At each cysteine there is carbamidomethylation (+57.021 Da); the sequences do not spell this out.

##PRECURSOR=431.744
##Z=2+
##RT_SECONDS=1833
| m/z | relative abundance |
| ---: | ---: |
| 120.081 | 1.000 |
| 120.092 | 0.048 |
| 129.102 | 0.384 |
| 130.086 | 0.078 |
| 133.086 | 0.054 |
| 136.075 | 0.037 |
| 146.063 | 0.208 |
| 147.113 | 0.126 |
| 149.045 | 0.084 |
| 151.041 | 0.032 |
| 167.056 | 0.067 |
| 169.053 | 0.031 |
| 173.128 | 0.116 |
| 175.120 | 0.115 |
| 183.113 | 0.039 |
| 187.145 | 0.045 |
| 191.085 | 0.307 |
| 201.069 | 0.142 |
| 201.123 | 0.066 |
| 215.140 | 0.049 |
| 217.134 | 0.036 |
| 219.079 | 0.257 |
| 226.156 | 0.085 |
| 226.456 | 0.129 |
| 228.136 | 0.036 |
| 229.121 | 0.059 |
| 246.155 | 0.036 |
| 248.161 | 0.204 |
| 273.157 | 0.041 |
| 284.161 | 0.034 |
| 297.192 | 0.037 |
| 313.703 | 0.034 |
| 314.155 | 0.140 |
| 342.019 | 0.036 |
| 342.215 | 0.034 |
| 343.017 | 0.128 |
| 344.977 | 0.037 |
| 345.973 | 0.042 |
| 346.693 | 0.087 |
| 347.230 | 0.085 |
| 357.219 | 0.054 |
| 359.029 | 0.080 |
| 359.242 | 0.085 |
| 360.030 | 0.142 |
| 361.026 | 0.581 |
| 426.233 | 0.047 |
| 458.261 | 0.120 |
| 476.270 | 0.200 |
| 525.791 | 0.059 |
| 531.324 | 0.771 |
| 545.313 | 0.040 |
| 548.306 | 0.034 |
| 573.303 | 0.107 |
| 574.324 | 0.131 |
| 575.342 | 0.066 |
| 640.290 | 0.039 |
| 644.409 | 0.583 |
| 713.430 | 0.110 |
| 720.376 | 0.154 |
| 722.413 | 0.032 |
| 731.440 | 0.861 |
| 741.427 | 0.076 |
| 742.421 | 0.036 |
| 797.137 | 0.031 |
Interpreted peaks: 175.120 [y1], 191.085 [a2], 201.069 [b2-H2O], 219.079 [b2], 246.155 [y2], 313.703 [y6-H2O²⁺], 314.155 [b3-H2O], 342.215 [y3-NH3], 357.219 [y7-H2O²⁺], 359.242 [y3], 531.324 [y5], 644.409 [y6], 713.430 [y7-H2O], 731.440 [y7]
Best candidate: MSLTALAR - secure, 99%
Mods: none; Chemical formula: C36H67N11O11S; Explained intensity: 39%; Bonds covered: 6 of 7; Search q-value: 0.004; Neutral mass: 861.473 Da; Order not shown by the fragments: T4-A5

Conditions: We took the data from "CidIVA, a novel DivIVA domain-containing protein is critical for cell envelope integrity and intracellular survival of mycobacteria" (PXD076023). The sample: organism: Mycobacterium smegmatis; material: cell lysate immunoprecipitate; treatment: anti-FLAG pull-down; time: 12 h growth. The digesting enzyme was trypsin. Fragmentation by HCD; spectra measured on orbitrap.